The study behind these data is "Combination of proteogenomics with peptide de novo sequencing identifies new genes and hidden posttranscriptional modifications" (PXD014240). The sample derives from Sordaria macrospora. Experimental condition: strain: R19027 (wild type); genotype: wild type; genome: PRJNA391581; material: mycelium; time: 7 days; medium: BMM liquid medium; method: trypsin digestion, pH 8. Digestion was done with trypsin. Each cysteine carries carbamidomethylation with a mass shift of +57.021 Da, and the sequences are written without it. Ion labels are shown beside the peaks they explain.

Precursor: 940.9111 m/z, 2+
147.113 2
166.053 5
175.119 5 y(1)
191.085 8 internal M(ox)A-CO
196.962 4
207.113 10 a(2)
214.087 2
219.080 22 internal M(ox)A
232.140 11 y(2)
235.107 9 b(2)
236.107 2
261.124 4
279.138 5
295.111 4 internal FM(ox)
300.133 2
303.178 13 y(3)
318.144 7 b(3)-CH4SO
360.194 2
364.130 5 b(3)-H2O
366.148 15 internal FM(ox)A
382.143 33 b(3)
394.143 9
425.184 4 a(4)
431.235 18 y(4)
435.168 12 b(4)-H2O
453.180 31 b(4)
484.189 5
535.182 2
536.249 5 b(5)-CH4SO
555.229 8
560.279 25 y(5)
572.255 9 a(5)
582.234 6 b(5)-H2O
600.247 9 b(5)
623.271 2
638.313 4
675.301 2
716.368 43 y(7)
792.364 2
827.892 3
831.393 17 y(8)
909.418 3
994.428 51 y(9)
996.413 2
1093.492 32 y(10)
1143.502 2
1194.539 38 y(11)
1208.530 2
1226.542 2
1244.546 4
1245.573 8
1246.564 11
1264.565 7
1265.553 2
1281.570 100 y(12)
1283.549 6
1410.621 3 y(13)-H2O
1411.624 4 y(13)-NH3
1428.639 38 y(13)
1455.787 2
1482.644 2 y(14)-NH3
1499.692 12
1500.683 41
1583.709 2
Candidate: SFM(ox)AFSTVM(diox)DGVEQAGR, probability 0.90
Elemental formula: C78H121N21O29S2
Monoisotopic mass: 1879.8080 Da
Intensity explained: 78%
Protein match: Senescence domain-containing protein (SMACR_00747, A0A8S8ZV82)
Residues: 382-398
Protein's organism: Sordaria macrospora
Order not shown by the fragments: S1-F2, G11-V12